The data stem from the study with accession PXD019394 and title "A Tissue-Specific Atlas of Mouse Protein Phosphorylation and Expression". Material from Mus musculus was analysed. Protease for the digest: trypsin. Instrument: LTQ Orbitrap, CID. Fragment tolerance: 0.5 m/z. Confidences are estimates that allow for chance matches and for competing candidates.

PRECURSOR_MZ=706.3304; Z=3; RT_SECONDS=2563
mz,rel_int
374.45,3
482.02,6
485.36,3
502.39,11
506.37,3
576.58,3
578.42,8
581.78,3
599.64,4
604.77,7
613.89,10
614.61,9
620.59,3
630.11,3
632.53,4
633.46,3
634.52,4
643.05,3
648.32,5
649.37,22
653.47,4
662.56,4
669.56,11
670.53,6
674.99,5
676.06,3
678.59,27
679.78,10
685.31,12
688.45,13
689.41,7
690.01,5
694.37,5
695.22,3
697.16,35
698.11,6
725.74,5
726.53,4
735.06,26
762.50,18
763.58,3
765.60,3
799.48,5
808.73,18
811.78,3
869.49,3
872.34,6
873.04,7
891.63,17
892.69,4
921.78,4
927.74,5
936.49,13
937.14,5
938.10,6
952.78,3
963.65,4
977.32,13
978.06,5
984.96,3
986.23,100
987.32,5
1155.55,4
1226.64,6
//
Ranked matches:
- KNPGVGN[Deamidated]GDDEAAELM[Oxidation]QQVK (75%)
- KN[Deamidated]PGVGNGDDEAAELM[Oxidation]QQVK (10%)
The site of the modification is ambiguous.
Protein's organism: Mus musculus
Precursor neutral mass: 2115.969 Da
Identified fragments for the first candidate: 374.45 [y3], 502.39 [y4], 649.37 [y5], 762.50 [y6], 891.63 [y7], 697.16 [y12^2+], 938.10 [y18^2+], 1155.55 [b12], 578.42 [b12^2+], 1226.64 [b13], 613.89 [b13^2+], 678.59 [b14^2+], 735.06 [b15^2+], 808.73 [b16^2+], 936.49 [b18^2+], 986.23 [b19^2+], 485.36 [y4-17], 669.56 [b14-18^2+], 977.32 [b19-18^2+ or b19-17^2+], 763.58 [y6 iso1], 892.69 [y7 iso1]